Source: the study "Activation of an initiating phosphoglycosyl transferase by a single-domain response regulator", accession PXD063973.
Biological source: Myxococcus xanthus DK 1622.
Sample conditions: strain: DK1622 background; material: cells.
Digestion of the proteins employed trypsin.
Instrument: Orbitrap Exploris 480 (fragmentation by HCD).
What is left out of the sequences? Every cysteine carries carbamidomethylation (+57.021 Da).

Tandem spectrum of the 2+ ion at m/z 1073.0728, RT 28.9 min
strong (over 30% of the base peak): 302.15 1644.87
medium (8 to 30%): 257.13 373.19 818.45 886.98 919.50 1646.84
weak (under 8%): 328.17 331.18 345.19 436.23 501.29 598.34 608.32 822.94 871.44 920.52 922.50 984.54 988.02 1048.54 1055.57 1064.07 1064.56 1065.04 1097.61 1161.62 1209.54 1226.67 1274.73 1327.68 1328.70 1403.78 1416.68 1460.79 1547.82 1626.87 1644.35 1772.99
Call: GLMAKPSGEIIETPITANFR (prob. 0.99)
Mods: none; Formula: C95H157N25O29S; Backbone bonds with an ion: 13 of 19; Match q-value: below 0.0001; Protein: DNA-directed RNA polymerase subunit beta' (rpoC, Q1D7U2); Position in protein: 736-755; Species: Myxococcus xanthus; Neutral mass: 2144.131 Da; Stretches of unproven order: G1-L2, G8-E9, P14-I15, T16-A17, N18-R20
Fragment annotation:
y3 +NFR 436.23
y5 +TA 608.32
y7 +PI 818.45
y8 +T 919.50
y9 +E 1048.54
y10 +I 1161.62
y11 +I 1274.73
y13 +GE 1460.79
y14 +S 1547.82
y15 +P 1644.87
y15(2+) 822.94
y16 +K 1772.99
y16(2+) 886.98
y17(2+) +A 922.50
y18(2+) +M 988.02
b3 +GLM 302.15
b4 +A 373.19
b5 +K 501.29
b6 +P 598.34
b9 +SGE 871.44
b10 +I 984.54
b11 +I 1097.61
b13 +ET 1327.68
y15-H2O 1626.87
parent-H2O(2+) 1064.07
parent-NH3(2+) 1064.56
MAK internal 331.18